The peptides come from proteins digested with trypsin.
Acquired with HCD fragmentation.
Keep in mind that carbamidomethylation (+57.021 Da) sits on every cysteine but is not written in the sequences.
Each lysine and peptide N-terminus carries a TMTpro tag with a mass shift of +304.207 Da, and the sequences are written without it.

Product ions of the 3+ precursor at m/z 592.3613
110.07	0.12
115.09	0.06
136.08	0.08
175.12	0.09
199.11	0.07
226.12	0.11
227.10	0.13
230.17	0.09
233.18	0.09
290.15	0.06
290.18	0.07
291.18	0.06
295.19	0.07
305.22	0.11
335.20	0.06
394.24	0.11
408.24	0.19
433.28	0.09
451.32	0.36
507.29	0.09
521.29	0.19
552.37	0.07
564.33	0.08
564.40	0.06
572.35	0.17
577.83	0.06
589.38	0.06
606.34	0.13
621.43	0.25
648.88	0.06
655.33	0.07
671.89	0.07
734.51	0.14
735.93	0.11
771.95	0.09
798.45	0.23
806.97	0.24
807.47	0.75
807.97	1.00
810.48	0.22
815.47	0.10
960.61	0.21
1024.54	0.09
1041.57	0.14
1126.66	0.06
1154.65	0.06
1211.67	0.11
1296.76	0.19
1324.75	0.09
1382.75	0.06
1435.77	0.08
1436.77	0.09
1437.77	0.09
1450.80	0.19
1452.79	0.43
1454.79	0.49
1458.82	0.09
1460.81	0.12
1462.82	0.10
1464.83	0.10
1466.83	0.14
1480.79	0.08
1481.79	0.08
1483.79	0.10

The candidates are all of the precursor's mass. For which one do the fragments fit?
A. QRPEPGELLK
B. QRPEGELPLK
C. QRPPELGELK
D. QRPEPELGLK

Answer: D

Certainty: very high
Labelled peaks: 451.32 y1, 621.43 y3, 798.45 b4-17, 960.61 y6, 408.24 b4(2+), 521.29 b6(2+), 1296.76 a9, 572.35 b2-17, 734.51 y4, 1041.57 b6, 606.34 b8(2+), 305.22 whole tag, 1211.67 b8, 815.47 b4, 433.28 b1, 1324.75 b9, 1024.54 b6-17, 295.19 b2(2+), 577.83 b7(2+), 1126.66 a7, 564.40 y2, 335.20 b3-17(2+), 1154.65 b7, 589.38 b2